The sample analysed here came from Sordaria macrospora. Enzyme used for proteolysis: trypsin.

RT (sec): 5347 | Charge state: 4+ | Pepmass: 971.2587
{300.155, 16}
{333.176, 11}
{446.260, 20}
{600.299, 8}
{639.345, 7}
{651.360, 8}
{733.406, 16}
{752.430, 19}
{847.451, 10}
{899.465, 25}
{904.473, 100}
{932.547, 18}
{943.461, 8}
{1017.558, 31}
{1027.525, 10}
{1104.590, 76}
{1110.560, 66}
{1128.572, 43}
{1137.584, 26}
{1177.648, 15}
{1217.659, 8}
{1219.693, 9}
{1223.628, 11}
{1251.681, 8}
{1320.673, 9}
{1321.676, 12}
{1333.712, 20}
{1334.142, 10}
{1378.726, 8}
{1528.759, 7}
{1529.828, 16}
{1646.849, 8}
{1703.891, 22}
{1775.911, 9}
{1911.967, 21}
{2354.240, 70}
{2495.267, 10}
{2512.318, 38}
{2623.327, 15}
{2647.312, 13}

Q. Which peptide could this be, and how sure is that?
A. DAIKPNLM[Oxidation]QTLEGTPVFVHAGPFANISIGNSSILADK
ID confidence: high

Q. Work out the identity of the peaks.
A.
- 300.155: b_3
- 333.176: y_3
- 446.260: y_4
- 639.345: b_6
- 651.360: internal PVFVHA
- 733.406: y_7
- 752.430: b_7
- 847.451: y_8
- 899.465: b_8
- 904.473: y_9
- 1017.558: y_10
- 1027.525: b_9
- 1104.590: y_11
- 1110.560: b_10-H2O
- 1128.572: b_10
- 1528.759: b_14
- 1703.891: y_17
- 2354.240: y_23
- 2512.318: y_25
- 2623.327: y_26-H2O
- 2647.312: b_25-H2O

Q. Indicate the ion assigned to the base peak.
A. m/z 904.473, ion y_9, the last 9 residues (GNSSILADK), charge 1+.

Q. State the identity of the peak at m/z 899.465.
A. The annotation at m/z 899.465 is b_8, which stands for the first 8 residues (DAIKPNLM), charge 1+.